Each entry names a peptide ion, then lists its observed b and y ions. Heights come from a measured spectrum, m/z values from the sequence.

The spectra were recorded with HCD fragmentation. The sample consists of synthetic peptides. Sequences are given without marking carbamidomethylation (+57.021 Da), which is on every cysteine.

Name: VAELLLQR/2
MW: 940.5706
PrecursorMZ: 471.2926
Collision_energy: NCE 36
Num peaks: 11
171.113 659 b2
175.119 390 y1
265.176 20 y4(2+)
300.155 250 b3
303.178 230 y2
413.239 20 b4
416.262 589 y3
529.346 749 y4
642.430 739 y5
771.472 999 y6
842.509 719 y7

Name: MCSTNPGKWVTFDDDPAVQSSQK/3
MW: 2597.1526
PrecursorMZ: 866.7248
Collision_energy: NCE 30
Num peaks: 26
147.113 30 y1
275.171 20 y2
292.078 350 b2
362.203 110 y3
379.110 90 b3
422.730 250 y8(2+)
449.235 270 y4
531.728 30 b9(2+)
577.294 320 y5
594.201 160 b5
631.786 30 b11(2+)
676.362 190 y6
747.400 130 y7
844.452 999 y8
876.370 90 b8
959.479 160 y9
1002.987 200 y18(2+)
1062.450 130 b9
1074.506 160 y10
1154.048 30 y21(2+)
1161.518 250 b10
1162.502 100 b21(2+)
1189.533 240 y11
1336.602 160 y12
1437.649 200 y13
1536.718 20 y14

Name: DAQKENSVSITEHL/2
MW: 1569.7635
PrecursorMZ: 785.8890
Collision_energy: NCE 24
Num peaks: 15
269.161 666 y2
315.130 166 b3
499.251 500 y4
572.267 166 b5
628.828 333 y11(2+)
692.857 333 y12(2+)
699.367 666 y6
720.342 999 b13(2+)
728.376 500 y13(2+)
872.411 166 b8
885.468 166 y8
999.511 500 y9
1128.553 666 y10
1256.648 333 y11
1302.617 333 b12

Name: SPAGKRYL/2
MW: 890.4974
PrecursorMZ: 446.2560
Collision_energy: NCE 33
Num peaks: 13
185.092 250 b2
256.129 70 b3
299.177 20 b6(2+)
313.151 10 b4
318.695 40 y5(2+)
354.214 160 y6(2+)
380.709 30 b7(2+)
402.740 839 y7(2+)
451.266 50 y3
579.361 70 y4
636.383 679 y5
707.420 999 y6
804.473 80 y7

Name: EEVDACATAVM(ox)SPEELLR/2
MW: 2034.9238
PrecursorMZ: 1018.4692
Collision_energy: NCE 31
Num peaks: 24
175.119 320 y1
259.092 709 b2
288.203 190 y2
358.161 170 b3
401.287 200 y3
473.188 190 b4
530.330 200 y4
544.225 260 b5
659.372 50 y5
704.256 120 b6
756.425 749 y6
775.293 80 b7
843.457 999 y7
876.340 60 b8
947.378 90 b9
990.492 999 y8
1046.446 40 b10
1089.561 819 y9
1160.598 849 y10
1261.646 899 y11
1332.683 589 y12
1492.713 430 y13
1563.750 140 y14
1678.777 150 y15

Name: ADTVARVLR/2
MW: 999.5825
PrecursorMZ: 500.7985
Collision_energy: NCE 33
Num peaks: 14
175.119 260 y1
187.071 60 b2
288.119 100 b3
288.203 20 y2
307.708 10 y5(2+)
357.243 30 y6(2+)
387.187 10 b4
387.271 50 y3
407.767 999 y7(2+)
465.280 30 y8(2+)
614.326 30 b6
614.410 10 y5
713.394 40 b7
826.478 120 b8

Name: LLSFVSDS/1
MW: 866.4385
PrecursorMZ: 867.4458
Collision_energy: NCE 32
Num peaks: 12
106.050 20 y1
221.077 120 y2
227.175 999 b2
308.109 160 y3
314.207 729 b3
407.177 130 y4
461.276 150 b4
554.246 40 y5
560.344 80 b5
641.278 20 y6
647.376 10 b6
762.403 10 b7

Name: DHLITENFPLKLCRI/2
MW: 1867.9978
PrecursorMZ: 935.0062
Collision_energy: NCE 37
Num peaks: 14
253.093 999 b2
366.177 729 b3
448.234 50 y3
479.261 60 b4
561.318 50 y4
689.413 30 y5
752.421 20 y12(2+)
899.549 180 y7
1046.618 70 y8
1160.661 100 y9
1289.703 50 y10
1390.751 160 y11
1503.835 60 y12
1616.919 20 y13

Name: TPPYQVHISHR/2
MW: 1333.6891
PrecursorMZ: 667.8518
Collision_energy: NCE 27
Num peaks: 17
175.119 70 y1
199.108 260 b2
296.160 30 b3
312.178 20 y2
399.210 140 y3
512.294 70 y4
568.802 579 y9(2+)
587.282 30 b5
617.328 999 y10(2+)
649.353 230 y5
686.351 60 b6
748.421 120 y6
823.410 20 b7
876.480 70 y7
936.494 30 b8
1039.543 120 y8
1136.596 649 y9

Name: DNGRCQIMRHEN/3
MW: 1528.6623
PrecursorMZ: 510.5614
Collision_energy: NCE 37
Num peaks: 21
133.061 999 y1
230.077 190 b2
262.103 70 y2
302.119 240 b5(2+)
343.656 40 y5(2+)
366.148 80 b6(2+)
399.162 150 y3
443.200 70 b4
555.263 330 y4
566.261 649 b9(2+)
603.230 150 b5
622.293 70 y9(2+)
634.790 350 b10(2+)
650.804 849 y10(2+)
686.304 719 y5
699.312 280 b11(2+)
707.825 170 y11(2+)
731.289 430 b6
799.388 210 y6
844.373 80 b7
975.414 70 b8